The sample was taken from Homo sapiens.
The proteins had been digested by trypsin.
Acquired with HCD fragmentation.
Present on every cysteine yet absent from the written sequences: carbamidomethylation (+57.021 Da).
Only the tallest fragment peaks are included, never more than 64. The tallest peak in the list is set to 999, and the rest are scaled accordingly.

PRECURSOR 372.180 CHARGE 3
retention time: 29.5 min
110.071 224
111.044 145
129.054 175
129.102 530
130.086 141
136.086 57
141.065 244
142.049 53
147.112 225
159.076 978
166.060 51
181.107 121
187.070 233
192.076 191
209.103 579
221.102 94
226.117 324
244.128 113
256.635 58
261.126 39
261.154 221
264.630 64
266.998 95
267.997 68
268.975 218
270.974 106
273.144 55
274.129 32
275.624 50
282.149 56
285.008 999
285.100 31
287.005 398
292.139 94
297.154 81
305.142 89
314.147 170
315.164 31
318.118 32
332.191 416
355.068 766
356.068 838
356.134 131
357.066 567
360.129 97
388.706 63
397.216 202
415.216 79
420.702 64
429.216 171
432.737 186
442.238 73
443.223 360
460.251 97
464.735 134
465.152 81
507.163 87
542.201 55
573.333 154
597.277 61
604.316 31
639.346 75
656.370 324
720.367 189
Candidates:
1. DAAHM[+15.9949]LQANK (99%)
PTMs: oxidation on M5 | Calculated monoisotopic mass: 1113.5237 Da | Protein: Sperm-associated antigen 7 (SPAG7, O75391) | Observed mass: 1113.518 Da
Matched peaks:
110.071 224 Imm-H
111.044 145 n/a
129.054 175 n/a
129.102 530 y1-H2O
130.086 141 y1-NH3
136.086 57 n/a
141.065 244 n/a
142.049 53 n/a
147.112 225 y1
159.076 978 a2
166.060 51 n/a
181.107 121 n/a
187.070 233 b2
192.076 191 n/a
209.103 579 n/a
221.102 94 n/a
226.117 324 n/a
244.128 113 y2-NH3
256.635 58 n/a
261.126 39 n/a
261.154 221 y2
264.630 64 n/a
266.998 95 n/a
267.997 68 n/a
268.975 218 n/a
270.974 106 n/a
273.144 55 n/a
274.129 32 n/a
275.624 50 n/a
282.149 56 n/a
285.008 999 n/a
285.100 31 n/a
287.005 398 n/a
292.139 94 n/a
297.154 81 n/a
305.142 89 n/a
314.147 170 n/a
315.164 31 y3-NH3
318.118 32 n/a
332.191 416 y3
355.068 766 n/a
356.068 838 n/a
356.134 131 internal AHM[+15.9949]
357.066 567 n/a
360.129 97 n/a
388.706 63 n/a
397.216 202 y7-CH4SO^2
415.216 79 n/a
420.702 64 y7-NH3^2
429.216 171 y7^2
432.737 186 y8-CH4SO^2
442.238 73 y4-H2O
443.223 360 y4-NH3
460.251 97 y4
464.735 134 y8^2
465.152 81 n/a
507.163 87 n/a
542.201 55 b5
573.333 154 y5
597.277 61 n/a
604.316 31 n/a
639.346 75 n/a
656.370 324 y6-CH4SO
720.367 189 y6